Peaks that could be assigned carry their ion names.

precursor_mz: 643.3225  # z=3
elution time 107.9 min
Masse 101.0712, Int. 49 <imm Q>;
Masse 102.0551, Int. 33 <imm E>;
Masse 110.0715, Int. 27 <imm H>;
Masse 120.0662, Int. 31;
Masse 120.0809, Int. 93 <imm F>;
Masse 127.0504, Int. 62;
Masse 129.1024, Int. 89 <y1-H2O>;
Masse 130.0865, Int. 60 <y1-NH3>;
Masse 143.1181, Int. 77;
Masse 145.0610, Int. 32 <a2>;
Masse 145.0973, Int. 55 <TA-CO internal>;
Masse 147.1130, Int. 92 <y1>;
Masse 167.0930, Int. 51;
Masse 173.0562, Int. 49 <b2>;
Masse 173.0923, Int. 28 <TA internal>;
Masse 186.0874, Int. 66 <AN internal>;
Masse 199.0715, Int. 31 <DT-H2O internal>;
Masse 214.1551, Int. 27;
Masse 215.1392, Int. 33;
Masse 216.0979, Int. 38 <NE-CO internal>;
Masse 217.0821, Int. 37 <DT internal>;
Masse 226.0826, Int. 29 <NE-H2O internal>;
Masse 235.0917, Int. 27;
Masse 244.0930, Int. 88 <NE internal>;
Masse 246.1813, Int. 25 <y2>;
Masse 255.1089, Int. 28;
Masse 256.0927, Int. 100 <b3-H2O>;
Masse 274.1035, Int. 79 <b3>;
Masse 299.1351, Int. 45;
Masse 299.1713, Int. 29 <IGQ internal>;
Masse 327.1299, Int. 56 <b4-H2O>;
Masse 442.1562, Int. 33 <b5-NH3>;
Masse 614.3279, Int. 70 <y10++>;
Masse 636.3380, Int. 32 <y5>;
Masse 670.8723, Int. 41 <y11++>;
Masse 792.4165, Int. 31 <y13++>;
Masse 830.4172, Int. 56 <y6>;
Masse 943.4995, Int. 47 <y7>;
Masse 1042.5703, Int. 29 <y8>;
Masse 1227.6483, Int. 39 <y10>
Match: GDTANEIGQVLH[Carbamidomethyl]FENVK (90%)
Mods: carbamidomethylation on H12; Calculated mass: 1926.9436 Da; Precursor mass error: +1.1 ppm; Intensity explained: 80%; Source protein: Serpin B5 (SERPINB5, P36952); Residues: 48-64; Organism: Homo sapiens; Observed mass: 1926.946 Da; Order taken from the database: G1-D2, N5-E6, G8-Q9, F13-N15

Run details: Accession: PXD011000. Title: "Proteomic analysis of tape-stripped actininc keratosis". The sample was taken from Homo sapiens. Experimental condition: material: skin stratum corneum (tape strip); clinical group: actinic keratosis lesion. The peptides result from digestion with trypsin. Run on Q Exactive, fragmented with HCD.